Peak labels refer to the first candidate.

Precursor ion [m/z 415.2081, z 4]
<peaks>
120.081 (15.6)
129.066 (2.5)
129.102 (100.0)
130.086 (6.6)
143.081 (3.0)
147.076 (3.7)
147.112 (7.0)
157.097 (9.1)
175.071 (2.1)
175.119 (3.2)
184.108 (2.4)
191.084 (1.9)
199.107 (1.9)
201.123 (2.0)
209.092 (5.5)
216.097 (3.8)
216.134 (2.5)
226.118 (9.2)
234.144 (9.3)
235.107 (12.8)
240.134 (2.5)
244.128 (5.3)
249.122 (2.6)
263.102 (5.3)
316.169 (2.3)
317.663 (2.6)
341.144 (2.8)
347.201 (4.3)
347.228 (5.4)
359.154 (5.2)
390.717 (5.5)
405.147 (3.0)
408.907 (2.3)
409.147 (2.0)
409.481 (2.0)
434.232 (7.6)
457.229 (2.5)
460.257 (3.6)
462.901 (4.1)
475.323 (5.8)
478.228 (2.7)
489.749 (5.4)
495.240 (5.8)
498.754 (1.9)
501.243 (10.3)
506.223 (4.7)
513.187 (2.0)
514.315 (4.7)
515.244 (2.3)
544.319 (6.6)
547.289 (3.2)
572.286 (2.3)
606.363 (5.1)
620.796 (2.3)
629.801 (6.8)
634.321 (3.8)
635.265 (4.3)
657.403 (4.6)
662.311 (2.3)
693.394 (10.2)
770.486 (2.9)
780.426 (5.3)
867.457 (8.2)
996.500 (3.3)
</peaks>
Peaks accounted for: y1 = 147.112 | y2 = 234.144 | y3 = 347.228 | y4 = 475.323 | y5 = 606.363 | y6 = 693.394 | y6 2+ = 347.201 | y7 = 780.426 | y7 2+ = 390.717 | y8 = 867.457 | y8 2+ = 434.232 | y9 = 996.500 | y9 2+ = 498.754 | y10 2+ = 572.286 | y11 2+ = 629.801 | y12 3+ = 462.901 | y13 3+ = 501.243 | b2 = 157.097 | b5 = 515.244 | b6 = 662.311 | y1-NH3 = 130.086 | y2-H2O = 216.134 | y9-H2O 2+ = 489.749 | y11-H2O 2+ = 620.796 | b5-H2O 2+ = 249.122 | a2 = 129.102 | a3 = 244.128 | a6 = 634.321 | int. SS-CO = 147.076 | int. SS = 175.071 | int. IS = 201.123 | int. DF-CO = 235.107 | int. DF = 263.102 | int. DKD = 359.154 | int. SMKI = 460.257 | int. DKDF = 506.223 | imm F = 120.081
Hits: {"GVDKDFESSSMKISK": "secure"}
Formula: C70H116N18O26S
Precursor mass error: +0.2 ppm
Intensity explained: 77%
Bond coverage: 13 of 14
Source protein: E3 ubiquitin-protein ligase RBBP6 (RBBP6, Q7Z6E9)
Position in protein: 1155-1169
Taxon: Homo sapiens
Measured neutral mass: 1656.803 Da

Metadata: Species of origin: Homo sapiens. Sample conditions: strain: HEK293T; material: cells. The protease here was trypsin. Ion dissociation was performed by HCD.